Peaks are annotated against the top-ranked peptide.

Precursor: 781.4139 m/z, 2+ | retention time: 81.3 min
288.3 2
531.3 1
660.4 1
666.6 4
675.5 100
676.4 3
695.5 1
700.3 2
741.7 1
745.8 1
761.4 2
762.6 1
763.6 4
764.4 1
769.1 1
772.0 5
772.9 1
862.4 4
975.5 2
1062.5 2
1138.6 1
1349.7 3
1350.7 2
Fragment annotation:
675.5 y11^2+
862.4 y7
666.6 y11-H2O^2+
1349.7 y11
975.5 y8
761.4 y6
700.3 b6
288.3 y2
1350.7 y11 isotope
660.4 y5
762.6 y6 isotope
531.3 y4
Top candidate: IVPNYLTTEQDIR [high]
Modified residues: none
Molecular formula: C69H112N18O23
Calculated mass: 1560.8148 Da
Error: -1.0 ppm
Matched intensity: 85%
Backbone bonds with an ion: 7 of 12
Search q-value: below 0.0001
Order not fixed by the main ion series: I1-V2, P3-Y5, Q10-D11, I12-R13

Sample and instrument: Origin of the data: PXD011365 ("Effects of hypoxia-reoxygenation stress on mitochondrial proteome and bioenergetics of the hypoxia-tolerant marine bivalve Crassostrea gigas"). organism=Magallana gigas. Sample details: material: gill mitochondria; extract: phosphoprotein-enriched mitochondrial proteins. Proteolysis was carried out with trypsin. For these spectra the fragmentation method was CID. MS2 resolution: low (0.5 m/z tolerance).